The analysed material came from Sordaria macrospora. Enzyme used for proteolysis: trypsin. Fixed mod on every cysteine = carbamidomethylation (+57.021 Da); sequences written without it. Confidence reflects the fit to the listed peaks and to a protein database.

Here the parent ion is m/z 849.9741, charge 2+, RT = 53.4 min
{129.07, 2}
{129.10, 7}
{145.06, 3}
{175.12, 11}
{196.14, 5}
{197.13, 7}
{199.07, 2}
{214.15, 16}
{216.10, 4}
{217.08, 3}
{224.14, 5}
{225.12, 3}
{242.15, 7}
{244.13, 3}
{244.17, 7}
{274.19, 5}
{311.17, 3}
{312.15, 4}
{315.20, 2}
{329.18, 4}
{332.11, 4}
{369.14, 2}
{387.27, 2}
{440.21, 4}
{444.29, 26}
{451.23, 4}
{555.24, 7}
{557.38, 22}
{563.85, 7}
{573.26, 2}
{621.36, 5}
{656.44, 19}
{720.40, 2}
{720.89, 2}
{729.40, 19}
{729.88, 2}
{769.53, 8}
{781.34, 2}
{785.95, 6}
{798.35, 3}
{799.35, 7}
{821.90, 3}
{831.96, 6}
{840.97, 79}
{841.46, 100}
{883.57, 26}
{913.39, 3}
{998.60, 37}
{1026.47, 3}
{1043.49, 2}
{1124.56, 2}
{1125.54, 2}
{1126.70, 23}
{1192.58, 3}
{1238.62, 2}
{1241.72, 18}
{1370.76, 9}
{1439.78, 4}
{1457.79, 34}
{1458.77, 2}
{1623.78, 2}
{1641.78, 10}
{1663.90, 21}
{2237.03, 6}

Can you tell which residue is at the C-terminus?
Residue: arginine (R).

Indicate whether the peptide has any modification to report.
None.

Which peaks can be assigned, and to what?
175.12 -> y_1; 274.19 -> y_2; 387.27 -> y_3; 444.29 -> y_4; 557.38 -> y_5; 656.44 -> y_6; 769.53 -> y_7; 883.57 -> y_8; 998.60 -> y_9; 1126.70 -> y_10; 563.85 -> y_10^2; 1241.72 -> y_11; 621.36 -> y_11^2; 1370.76 -> y_12; 1457.79 -> y_13; 729.40 -> y_13^2; 785.95 -> y_14^2; 242.15 -> b_2; 329.18 -> b_3; 573.26 -> b_5; 1043.49 -> b_9; 1439.78 -> y_13-H2O; 720.40 -> y_13-H2O^2; 720.89 -> y_13-NH3^2; 224.14 -> b_2-H2O; 225.12 -> b_2-NH3; 311.17 -> b_3-H2O; 312.15 -> b_3-NH3; 440.21 -> b_4-H2O; 555.24 -> b_5-H2O; 799.35 -> b_7-NH3; 913.39 -> b_8-NH3; 1026.47 -> b_9-NH3; 1124.56 -> b_10-H2O; 1125.54 -> b_10-NH3; 1238.62 -> b_11-NH3; 214.15 -> a_2; 840.97 -> p-H2O^2; 841.46 -> p-NH3^2; 199.07 -> int SE-H2O; 217.08 -> int SE; 244.13 -> int DK; 332.11 -> int SED

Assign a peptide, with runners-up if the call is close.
{"QLSEDKDNLVIGLVR": "99%"}

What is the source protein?
Short chain dehydrogenase (SMACR_01191, A0A8S8ZXZ9), residues 20 to 34.

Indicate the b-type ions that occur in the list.
b2, b3, b5 and b9.